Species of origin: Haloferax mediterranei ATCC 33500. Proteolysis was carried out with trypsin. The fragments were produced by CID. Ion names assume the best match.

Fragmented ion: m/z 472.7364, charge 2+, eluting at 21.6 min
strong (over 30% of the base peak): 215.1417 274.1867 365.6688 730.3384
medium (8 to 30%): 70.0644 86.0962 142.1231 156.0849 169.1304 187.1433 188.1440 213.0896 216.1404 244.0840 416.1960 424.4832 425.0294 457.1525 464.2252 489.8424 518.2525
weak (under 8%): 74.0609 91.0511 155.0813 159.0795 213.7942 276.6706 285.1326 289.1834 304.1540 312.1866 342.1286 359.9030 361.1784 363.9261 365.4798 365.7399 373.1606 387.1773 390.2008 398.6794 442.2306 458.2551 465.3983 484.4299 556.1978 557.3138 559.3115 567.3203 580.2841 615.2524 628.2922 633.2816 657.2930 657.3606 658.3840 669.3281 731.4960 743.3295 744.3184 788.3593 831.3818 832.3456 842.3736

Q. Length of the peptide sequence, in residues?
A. Its length is 8 residues.

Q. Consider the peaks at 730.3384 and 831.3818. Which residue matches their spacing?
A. The distance between the peaks is 101.0434, which fits the residue mass of threonine (T), 101.0477.

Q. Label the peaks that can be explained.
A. y2 = 274.1867, y4 = 518.2525, y5 = 633.2816, y6 = 730.3384, y6++ = 365.6688, y7 = 831.3818, y7++ = 416.1960, b2 = 215.1417, b3 = 312.1866, a2 = 187.1433, prec-NH3++ = 464.2252, int PDE = 342.1286, int PDED = 457.1525, imm. P = 70.0644, imm. T = 74.0609, imm. L/I = 86.0962

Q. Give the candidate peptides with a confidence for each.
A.
1. LTPDEDVR 0.98

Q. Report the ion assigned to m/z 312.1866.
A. The peak at m/z 312.1866 is assigned to b3, which represents the first 3 residues (LTP), charge 1+.